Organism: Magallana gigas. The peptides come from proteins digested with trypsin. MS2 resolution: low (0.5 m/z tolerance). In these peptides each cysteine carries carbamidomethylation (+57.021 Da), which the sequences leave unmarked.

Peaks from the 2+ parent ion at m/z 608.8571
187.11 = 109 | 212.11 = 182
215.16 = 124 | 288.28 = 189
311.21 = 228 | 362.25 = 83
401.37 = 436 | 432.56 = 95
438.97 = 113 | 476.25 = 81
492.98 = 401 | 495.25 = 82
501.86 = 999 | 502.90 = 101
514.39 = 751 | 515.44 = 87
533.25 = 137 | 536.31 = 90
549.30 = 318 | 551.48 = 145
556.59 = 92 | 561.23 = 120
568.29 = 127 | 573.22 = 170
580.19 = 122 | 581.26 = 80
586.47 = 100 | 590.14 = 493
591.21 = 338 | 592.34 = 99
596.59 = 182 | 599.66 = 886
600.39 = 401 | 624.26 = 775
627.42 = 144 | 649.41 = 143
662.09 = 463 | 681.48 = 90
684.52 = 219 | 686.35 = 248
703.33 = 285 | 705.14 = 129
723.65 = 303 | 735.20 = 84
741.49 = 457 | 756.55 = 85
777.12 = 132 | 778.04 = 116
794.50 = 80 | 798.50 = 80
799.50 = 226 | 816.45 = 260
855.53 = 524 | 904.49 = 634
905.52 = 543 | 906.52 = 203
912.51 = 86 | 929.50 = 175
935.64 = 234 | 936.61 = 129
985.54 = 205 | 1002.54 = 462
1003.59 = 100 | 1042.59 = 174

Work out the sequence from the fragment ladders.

The precursor's neutral mass is 1215.700 Da, given m/z 608.8571 and charge 2+.

Here is the y series, read from the C-terminus and starting from water plus a proton (19.018):
y2 288.28: +269.26 = a gap consistent with L/I + R
y3 401.37: +113.09 = L/I
y4 514.39: +113.02 = L/I
y5 627.42: +113.03 = L/I
y6 684.52: +57.10 = G
y7 741.49: +56.97 = G
y8 855.53: +114.04 = N
y9 1002.54: +147.01 = F
Gap from the last y ion to MH+: 214.17 = a gap consistent with D + V, or L/I + T

Reading from the N-terminal end, the b series starts at a proton (1.007):
b2 215.16: +214.15 = a gap consistent with D + V, or L/I + T
b3 362.25: +147.09 = F
b4 476.25: +114.00 = N
b5 533.25: +57.00 = G
b6 590.14: +56.89 = G
b7 703.33: +113.19 = L/I
b8 816.45: +113.12 = L/I
b9 929.50: +113.05 = L/I
b10 1042.59: +113.09 = L/I
MH+ minus water minus the last b ion: 156.11 = R

So far the sequence reads <214.15>FNGGLLLLR, with masses in place of the unread parts. L is written for L/I.

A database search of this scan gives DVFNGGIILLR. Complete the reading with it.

Gap 214.15 -> DV (214.095)
Peptide mass: 1215.698 Da (calculated).

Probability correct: 0.99
Fragment ions:
| m/z | ion |
|---|---|
| 501.86 | y9(2+) |
| 599.66 | parent-H2O(2+) |
| 514.39 | y4 |
| 855.53 | y8 |
| 590.14 | b6 |
| 1002.54 | y9 |
| 741.49 | y7 |
| 401.37 | y3 |
| 703.33 | b7 |
| 816.45 | b8 |
| 686.35 | b7-NH3 |
| 684.52 | y6 |
| 985.54 | y9-NH3 |
| 288.28 | y2 |
| 929.50 | b9 |
| 1042.59 | b10 |
| 573.22 | b6-NH3 |
| 551.48 | y10(2+) |
| 627.42 | y5 |
| 533.25 | b5 |
| 215.16 | b2 |
| 187.11 | a2 |
| 1003.59 | y9 M+1 |
| 515.44 | y4 M+1 |
| 912.51 | b9-NH3 |
| 362.25 | b3 |
| 476.25 | b4 |
| 798.50 | b8-H2O |